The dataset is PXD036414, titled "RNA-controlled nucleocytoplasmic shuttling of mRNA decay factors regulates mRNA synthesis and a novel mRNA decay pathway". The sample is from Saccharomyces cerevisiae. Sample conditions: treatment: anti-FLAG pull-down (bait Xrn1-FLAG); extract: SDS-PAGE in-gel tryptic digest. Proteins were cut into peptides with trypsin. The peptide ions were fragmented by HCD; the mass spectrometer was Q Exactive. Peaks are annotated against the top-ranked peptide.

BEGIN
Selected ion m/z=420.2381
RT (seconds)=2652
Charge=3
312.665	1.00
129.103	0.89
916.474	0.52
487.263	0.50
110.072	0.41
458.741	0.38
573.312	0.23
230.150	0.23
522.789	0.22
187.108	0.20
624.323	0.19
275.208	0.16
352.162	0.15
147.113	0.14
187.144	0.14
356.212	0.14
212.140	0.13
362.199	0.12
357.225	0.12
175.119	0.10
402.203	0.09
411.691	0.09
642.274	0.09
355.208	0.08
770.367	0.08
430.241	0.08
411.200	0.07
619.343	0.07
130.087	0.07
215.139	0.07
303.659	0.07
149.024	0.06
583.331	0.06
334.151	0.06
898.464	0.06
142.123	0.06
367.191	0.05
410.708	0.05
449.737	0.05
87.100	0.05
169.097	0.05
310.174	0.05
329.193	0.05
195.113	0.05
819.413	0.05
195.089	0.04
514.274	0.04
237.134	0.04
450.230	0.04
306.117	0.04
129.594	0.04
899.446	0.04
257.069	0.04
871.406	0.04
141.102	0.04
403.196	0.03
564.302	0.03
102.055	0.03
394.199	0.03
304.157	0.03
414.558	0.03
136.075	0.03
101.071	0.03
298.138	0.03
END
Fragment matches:
147.113,y1
275.208,y2
619.343,y5
310.174,y5++
916.474,y8
458.741,y8++
522.789,y9++
573.312,y10++
215.139,b2
129.103,y1-H2O
130.087,y1-NH3
129.594,y2-NH3++
187.108,y3-NH3++
898.464,y8-H2O
899.446,y8-NH3
449.737,y8-H2O++
450.230,y8-NH3++
514.274,y9-NH3++
564.302,y10-H2O++
187.144,a2
298.138,internal-PAE
642.274,internal-PAETQD
101.071,imm(Q)
102.055,imm(E)
Likeliest peptide: ITKPAETQDKK, probability 99%
PTMs: none
Chemical formula: C54H95N15O19
Calculated mass: 1257.6929 Da
Error: -0.3 ppm
Intensity explained: 44%
Cleavage: one end was not made by the enzyme